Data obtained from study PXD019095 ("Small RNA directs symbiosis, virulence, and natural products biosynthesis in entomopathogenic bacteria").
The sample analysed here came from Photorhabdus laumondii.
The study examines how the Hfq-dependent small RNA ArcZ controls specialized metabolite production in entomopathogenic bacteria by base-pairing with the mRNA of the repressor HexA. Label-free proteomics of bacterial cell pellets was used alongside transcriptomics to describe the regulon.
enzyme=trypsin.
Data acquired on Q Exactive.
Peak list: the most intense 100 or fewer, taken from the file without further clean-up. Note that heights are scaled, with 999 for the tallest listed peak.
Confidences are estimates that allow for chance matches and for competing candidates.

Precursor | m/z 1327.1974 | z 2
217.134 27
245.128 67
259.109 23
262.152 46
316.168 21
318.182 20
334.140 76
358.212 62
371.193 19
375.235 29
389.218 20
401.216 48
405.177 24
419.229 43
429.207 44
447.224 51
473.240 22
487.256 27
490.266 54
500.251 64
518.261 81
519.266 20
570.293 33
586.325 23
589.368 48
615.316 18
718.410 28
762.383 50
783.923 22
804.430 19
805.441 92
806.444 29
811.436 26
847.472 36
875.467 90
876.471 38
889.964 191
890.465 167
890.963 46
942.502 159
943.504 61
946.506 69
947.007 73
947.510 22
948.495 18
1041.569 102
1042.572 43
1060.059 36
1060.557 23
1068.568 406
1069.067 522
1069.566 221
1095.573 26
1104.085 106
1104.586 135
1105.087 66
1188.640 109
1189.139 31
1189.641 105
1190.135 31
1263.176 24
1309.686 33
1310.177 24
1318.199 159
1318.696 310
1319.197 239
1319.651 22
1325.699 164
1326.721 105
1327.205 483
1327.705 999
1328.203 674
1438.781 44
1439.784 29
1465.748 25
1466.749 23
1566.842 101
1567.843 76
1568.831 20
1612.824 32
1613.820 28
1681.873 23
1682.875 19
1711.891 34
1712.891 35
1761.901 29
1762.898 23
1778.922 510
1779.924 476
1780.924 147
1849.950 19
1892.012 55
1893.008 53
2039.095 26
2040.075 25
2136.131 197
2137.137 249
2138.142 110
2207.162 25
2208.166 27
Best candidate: EFGLAPFLPDQIHFVHSETLLSR - 99%
PTMs: none
Cleavages seen: 17 of 22
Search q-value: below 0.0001
From protein: Aspartate--ammonia ligase (asnA, Q7NA83)
Protein positions: 154-176
Protein's organism: Photorhabdus laumondii
Order not shown by the fragments: E1-G3, I12-H13, T19-L20, S22-R23
Marked peaks:
- PF-CO internal, 217.13
- PF internal, 245.13
- b2-H2O, 259.11
- y2, 262.15
- APF internal, 316.17
- FGL internal, 318.18
- b3, 334.14
- y3-NH3, 358.21
- y3, 375.24
- FGLA internal, 389.22
- a4, 419.23
- b4, 447.22
- FLPD internal, 473.24
- a5, 490.27
- b5-H2O, 500.25
- b5, 518.26
- b5 isotope, 519.27
- PFLPD internal, 570.29
- y5, 589.37
- b6, 615.32
- y6, 718.41
- b7, 762.38
- y13++, 783.92
- y7, 805.44
- y7 isotope, 806.44
- a8, 847.47
- b8, 875.47
- b8 isotope, 876.47
- y15++, 889.96
- y15++ isotope, 890.47
- y15++ 2nd isotope, 890.96
- y8, 942.50
- y8 isotope, 943.50
- y16++, 946.51
- y16++ isotope, 947.01
- y16++ 2nd isotope, 947.51
- y9, 1041.57
- y9 isotope, 1042.57
- y18-NH3++, 1060.06
- y18-NH3++ isotope, 1060.56
- y18++, 1068.57
- y18++ isotope, 1069.07
- y18++ 2nd isotope, 1069.57
- y19-NH3++, 1095.57
- y19++, 1104.09
- y19++ isotope, 1104.59
- y19++ 2nd isotope, 1105.09
- y10, 1188.64
- y10 isotope, 1189.64
- precursor-H2O++, 1318.20
- precursor-H2O++ isotope, 1318.70
- precursor-H2O++ 2nd isotope, 1319.20
- precursor++, 1327.21
- precursor++ isotope, 1327.71
- precursor++ 2nd isotope, 1328.20
- y12, 1438.78
- y12 isotope, 1439.78
- b13, 1465.75
- b13 isotope, 1466.75
- y13, 1566.84
- y13 isotope, 1567.84
- y13 2nd isotope, 1568.83
- b14, 1612.82
- b14 isotope, 1613.82
- y14, 1681.87
- y14 isotope, 1682.88
- b15, 1711.89
- b15 isotope, 1712.89
- y15-NH3, 1761.90
- y15-NH3 isotope, 1762.90
- y15, 1778.92
- y15 isotope, 1779.92
- y15 2nd isotope, 1780.92
- y16, 1892.01
- y16 isotope, 1893.01
- y18, 2136.13
- y18 isotope, 2137.14
- y18 2nd isotope, 2138.14
- y19, 2207.16
- y19 isotope, 2208.17